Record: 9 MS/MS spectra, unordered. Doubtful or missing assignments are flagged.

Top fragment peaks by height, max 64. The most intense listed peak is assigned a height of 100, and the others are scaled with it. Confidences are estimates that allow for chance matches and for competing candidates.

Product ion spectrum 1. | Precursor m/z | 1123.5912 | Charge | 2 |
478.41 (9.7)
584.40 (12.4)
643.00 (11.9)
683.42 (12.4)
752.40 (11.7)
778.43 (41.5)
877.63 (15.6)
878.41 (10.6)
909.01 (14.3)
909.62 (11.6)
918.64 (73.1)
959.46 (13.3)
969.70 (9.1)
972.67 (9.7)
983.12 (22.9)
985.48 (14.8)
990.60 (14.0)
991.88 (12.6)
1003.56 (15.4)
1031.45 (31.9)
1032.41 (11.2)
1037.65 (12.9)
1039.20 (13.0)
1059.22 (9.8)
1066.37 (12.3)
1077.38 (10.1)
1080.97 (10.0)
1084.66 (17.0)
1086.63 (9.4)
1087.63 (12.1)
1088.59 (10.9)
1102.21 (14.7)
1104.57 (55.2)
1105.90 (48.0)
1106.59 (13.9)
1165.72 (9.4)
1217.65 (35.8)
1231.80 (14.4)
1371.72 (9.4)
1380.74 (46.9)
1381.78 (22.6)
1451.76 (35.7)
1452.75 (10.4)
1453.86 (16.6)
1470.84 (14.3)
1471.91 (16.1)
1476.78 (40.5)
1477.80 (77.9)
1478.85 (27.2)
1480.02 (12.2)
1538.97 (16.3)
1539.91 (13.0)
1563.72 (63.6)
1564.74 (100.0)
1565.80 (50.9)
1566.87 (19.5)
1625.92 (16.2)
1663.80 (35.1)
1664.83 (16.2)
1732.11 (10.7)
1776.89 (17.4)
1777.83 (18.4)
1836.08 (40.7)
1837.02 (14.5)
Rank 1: IGGSGVLVSPLTYIFDEEPPR, weak
Precursor neutral mass: 2245.168 Da
Peak annotations: y13 at 1563.72, y12 at 1476.78, y8-NH3 at 985.48, b7 at 584.40, b8 at 683.42, b9-H2O at 752.40, y9 at 1165.72

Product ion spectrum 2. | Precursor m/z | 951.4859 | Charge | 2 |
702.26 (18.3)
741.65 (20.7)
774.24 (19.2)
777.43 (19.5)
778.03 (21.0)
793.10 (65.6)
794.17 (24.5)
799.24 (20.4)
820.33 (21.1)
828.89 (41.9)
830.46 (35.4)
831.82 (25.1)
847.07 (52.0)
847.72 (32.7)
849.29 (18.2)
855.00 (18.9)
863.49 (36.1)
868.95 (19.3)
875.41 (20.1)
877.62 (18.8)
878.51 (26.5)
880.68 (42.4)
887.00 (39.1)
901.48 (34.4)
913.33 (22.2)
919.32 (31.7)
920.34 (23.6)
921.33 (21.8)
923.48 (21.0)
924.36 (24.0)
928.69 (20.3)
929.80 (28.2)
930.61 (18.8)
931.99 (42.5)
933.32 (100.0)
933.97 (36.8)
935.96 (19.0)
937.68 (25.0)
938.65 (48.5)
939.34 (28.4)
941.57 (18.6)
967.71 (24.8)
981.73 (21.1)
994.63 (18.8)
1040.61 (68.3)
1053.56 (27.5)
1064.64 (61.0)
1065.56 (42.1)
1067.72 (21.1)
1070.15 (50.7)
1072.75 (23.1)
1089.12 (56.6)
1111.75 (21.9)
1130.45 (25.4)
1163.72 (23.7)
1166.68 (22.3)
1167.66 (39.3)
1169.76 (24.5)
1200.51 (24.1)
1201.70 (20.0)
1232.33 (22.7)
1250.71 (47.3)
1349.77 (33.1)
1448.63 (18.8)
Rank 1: APGDLVVSVYAPC[+57.0215]PDITK, strong
Mass error: -1.7 ppm
Explained intensity: 17%
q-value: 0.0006
Precursor neutral mass: 1900.957 Da
Peak annotations: y9 at 1064.64, y11 at 1250.71, y9 isotope at 1065.56, y7 at 830.46, y8 at 901.48, y12 at 1349.77, b12 at 1169.76, y10 at 1163.72, b11 at 1072.75

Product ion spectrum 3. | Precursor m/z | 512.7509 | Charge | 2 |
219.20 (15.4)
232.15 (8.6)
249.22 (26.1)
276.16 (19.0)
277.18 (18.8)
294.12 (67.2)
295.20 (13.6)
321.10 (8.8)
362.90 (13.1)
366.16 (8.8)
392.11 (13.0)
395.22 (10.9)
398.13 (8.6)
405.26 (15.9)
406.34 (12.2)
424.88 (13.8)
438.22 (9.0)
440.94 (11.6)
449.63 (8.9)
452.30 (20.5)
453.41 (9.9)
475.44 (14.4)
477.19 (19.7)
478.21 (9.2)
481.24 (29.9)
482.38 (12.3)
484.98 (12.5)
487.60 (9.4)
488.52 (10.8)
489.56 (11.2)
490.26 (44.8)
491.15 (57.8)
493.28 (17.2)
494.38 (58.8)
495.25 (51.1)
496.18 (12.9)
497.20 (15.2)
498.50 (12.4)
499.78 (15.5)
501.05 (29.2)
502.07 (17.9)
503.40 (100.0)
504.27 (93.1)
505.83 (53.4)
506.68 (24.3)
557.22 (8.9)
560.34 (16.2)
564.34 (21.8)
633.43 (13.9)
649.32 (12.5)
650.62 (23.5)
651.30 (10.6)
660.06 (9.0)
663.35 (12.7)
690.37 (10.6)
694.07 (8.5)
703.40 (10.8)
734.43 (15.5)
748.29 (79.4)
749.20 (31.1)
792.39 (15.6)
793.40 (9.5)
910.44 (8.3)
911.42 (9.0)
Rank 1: LYDEVETR, very strong
Mass error: -0.0 ppm
Explained intensity: 23%
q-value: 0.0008
Precursor neutral mass: 1023.487 Da
Peak annotations: precursor-H2O 2+ at 503.40, y6 at 748.29, y6 isotope at 749.20, a2 at 249.22, y2 at 276.16, b2 at 277.18, y3 at 405.26, y5 at 633.43, b3 at 392.11, y7 at 911.42

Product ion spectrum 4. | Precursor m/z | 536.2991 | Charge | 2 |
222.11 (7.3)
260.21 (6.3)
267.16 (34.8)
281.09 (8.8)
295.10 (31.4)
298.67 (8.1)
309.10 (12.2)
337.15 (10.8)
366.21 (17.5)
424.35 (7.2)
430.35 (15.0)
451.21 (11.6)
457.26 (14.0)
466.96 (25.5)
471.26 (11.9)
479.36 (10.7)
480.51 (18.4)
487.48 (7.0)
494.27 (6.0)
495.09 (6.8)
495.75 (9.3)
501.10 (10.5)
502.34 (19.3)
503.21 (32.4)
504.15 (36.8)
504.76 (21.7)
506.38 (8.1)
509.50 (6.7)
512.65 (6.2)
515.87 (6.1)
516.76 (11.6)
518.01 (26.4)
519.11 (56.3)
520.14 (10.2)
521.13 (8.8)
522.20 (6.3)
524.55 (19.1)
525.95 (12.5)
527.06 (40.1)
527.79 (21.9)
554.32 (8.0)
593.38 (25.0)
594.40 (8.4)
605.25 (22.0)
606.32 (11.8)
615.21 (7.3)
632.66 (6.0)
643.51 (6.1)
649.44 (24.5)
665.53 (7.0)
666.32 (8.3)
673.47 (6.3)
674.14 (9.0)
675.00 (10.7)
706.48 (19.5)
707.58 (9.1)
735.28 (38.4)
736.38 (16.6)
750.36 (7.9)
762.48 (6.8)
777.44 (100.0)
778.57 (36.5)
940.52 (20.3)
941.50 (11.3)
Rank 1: MYAIYAVLK, very strong
Mass error: +0.2 ppm
Explained intensity: 37%
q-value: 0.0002
Precursor neutral mass: 1070.584 Da
Peak annotations: y7 at 777.44, precursor-H2O 2+ at 527.06, y7 isotope at 778.57, a2 at 267.16, b2 at 295.10, y5 at 593.38, y8 at 940.52, y6 at 706.48, b3 at 366.21, y4 at 430.35, a4 at 451.21, y8 isotope at 941.50, b4 at 479.36, y6 isotope at 707.58, y5 isotope at 594.40, y2 at 260.21

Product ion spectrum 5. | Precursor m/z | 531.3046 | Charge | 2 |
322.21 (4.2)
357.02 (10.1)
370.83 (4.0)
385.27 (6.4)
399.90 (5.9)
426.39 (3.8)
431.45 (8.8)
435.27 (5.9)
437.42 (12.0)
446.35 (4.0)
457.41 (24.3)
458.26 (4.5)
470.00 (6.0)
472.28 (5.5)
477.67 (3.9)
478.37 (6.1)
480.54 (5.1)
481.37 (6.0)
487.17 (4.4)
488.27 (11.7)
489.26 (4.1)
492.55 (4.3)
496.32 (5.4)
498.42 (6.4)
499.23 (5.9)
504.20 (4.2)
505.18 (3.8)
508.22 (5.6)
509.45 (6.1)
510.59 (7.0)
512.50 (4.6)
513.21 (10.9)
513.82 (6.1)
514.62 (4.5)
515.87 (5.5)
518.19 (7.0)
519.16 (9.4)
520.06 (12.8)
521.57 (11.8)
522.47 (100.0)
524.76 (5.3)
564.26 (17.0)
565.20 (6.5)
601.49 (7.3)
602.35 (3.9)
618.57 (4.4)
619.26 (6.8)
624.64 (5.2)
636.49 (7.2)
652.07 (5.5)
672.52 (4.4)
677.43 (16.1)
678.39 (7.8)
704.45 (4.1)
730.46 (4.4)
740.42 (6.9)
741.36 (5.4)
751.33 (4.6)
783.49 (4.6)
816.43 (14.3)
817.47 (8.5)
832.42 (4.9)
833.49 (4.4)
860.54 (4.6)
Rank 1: IGTLLELM[+15.9949]R, very strong
Mass error: -0.4 ppm
Explained intensity: 36%
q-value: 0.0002
Precursor neutral mass: 1060.595 Da
Peak annotations: precursor-H2O 2+ at 522.47, y4 at 564.26, y5 at 677.43, y7-H2O 2+ at 437.42, y5 isotope at 678.39, b7 at 740.42, y4 isotope at 565.20, b5 at 498.42, b4 at 385.27, y3 at 435.27, y2 at 322.21

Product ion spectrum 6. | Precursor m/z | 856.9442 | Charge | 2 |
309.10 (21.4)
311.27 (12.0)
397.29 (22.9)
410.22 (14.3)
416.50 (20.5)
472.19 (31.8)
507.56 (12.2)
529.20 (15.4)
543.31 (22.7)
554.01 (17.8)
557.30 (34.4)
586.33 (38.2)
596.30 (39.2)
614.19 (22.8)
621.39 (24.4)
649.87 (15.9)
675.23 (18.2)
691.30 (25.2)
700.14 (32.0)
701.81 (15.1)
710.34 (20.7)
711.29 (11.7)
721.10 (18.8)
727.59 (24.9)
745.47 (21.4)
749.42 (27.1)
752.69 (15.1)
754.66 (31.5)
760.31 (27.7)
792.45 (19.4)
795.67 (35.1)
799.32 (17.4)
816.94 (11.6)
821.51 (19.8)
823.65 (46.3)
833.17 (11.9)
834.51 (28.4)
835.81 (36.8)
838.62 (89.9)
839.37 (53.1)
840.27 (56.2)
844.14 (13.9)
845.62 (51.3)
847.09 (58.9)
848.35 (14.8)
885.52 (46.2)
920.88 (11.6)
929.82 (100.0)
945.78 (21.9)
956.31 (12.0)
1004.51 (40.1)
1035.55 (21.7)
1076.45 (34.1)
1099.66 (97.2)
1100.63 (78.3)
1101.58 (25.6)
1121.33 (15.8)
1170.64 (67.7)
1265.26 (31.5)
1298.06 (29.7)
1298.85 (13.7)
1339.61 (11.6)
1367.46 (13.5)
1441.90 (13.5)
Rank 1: ASTIAVAPQDQSQPTAK, strong
Mass error: -0.1 ppm
Explained intensity: 20%
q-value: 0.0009
Precursor neutral mass: 1711.874 Da
Peak annotations: y10 at 1099.66, y10 isotope at 1100.63, y11 at 1170.64, b7-H2O at 596.30, y14 2+ at 727.59, b6 at 543.31, y4 or a5 at 416.50, b9-H2O or y16 2+ at 821.51, precursor-H2O 2+ at 848.35

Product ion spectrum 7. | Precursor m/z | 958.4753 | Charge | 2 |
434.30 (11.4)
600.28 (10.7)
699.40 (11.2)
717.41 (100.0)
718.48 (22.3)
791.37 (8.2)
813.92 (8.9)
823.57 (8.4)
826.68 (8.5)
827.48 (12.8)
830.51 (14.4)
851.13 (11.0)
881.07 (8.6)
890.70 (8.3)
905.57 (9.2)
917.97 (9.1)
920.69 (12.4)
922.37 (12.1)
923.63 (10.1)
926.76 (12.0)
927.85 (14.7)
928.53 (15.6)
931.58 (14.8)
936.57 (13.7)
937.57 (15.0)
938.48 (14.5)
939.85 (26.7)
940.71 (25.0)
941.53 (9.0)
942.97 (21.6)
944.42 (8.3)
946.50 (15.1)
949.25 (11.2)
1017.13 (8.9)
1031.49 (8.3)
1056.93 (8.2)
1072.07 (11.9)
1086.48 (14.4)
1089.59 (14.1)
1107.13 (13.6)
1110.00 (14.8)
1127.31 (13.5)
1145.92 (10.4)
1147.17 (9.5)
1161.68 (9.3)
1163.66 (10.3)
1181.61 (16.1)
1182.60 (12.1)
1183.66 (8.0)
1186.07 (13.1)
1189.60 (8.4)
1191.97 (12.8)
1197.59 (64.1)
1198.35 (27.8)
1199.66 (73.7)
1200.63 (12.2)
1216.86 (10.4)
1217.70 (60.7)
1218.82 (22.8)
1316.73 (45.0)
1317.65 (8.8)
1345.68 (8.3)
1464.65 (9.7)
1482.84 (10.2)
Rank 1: DVNDGVVGAQMIPSVSAEK, strong
Mass error: +0.2 ppm
Explained intensity: 43%
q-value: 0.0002
Precursor neutral mass: 1914.936 Da
Peak annotations: y7 at 717.41, b12 at 1199.66, y12 at 1217.70, y13 at 1316.73, y12 isotope at 1218.82, y7 isotope at 718.48, b12-H2O at 1181.61, b10-H2O at 937.57, b11 at 1086.48, y8 at 830.51, y10 at 1089.59, b9 at 827.48, y4 at 434.30, b7 at 699.40, b6 at 600.28, b15 at 1482.84, y13 isotope at 1317.65

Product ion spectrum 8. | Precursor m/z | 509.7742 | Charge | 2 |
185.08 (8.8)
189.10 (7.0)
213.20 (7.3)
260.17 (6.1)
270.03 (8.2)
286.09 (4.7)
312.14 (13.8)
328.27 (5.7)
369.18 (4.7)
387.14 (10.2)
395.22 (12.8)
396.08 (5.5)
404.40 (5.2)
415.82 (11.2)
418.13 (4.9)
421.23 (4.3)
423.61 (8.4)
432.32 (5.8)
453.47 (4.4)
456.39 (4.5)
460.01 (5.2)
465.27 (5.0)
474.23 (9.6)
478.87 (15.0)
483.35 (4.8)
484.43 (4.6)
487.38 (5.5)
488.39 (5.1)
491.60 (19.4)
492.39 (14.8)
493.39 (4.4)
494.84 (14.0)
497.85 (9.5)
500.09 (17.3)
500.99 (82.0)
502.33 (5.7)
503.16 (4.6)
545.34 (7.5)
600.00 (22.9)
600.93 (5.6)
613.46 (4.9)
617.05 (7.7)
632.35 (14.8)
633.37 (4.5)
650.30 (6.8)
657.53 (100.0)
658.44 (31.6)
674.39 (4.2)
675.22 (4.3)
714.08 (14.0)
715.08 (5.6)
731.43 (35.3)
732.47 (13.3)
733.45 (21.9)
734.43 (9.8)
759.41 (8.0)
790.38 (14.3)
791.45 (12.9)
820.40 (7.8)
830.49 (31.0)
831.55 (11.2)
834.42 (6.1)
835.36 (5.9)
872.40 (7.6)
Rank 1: TSVGEIGDIK, very strong
Mass error: -0.4 ppm
Explained intensity: 31%
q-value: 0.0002
Precursor neutral mass: 1017.534 Da
Peak annotations: precursor-H2O 2+ at 500.99, y7 at 731.43, y8 at 830.49, y7 isotope at 732.47, y8 2+ at 415.82, y8 isotope at 831.55, b5 at 474.23, b3-H2O at 270.03, b8 at 759.41, b9 at 872.40, y5 at 545.34, b2 at 189.10, y4 at 432.32, y6 at 674.39

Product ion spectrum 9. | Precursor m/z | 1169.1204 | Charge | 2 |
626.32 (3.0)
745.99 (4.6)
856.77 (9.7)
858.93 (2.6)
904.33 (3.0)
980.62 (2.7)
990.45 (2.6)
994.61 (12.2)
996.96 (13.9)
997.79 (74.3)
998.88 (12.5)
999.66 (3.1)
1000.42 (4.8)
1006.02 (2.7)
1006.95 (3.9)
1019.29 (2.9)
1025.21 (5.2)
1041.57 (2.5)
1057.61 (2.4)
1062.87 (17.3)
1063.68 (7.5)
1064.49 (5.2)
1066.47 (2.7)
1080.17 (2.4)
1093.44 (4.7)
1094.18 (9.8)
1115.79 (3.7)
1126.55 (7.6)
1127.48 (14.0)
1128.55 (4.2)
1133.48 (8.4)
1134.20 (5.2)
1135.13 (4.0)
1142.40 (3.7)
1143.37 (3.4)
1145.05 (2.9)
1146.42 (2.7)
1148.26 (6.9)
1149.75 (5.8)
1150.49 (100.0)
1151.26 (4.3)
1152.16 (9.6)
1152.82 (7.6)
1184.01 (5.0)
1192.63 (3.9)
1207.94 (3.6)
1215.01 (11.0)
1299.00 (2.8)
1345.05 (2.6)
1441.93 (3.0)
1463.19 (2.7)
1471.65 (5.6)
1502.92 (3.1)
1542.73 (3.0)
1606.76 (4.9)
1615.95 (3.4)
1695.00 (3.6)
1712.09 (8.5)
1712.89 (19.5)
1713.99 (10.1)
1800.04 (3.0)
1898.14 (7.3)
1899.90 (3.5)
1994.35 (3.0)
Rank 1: VNMPPSPPGFSANPVIMLLDLK, weak
Precursor neutral mass: 2336.226 Da
Peak annotations: y20 2+ at 1062.87, y19 2+ at 996.96, y16 2+ at 856.77, y16 at 1712.09, b11-H2O at 1093.44, y16-NH3 at 1695.00, b6 at 626.32, y9 at 1041.57

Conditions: The sample was sourced from Ceratopteris richardii. Enzyme used for proteolysis: trypsin. Instrument used: Orbitrap Fusion. The fragment scans are low resolution (about ±0.5 m/z).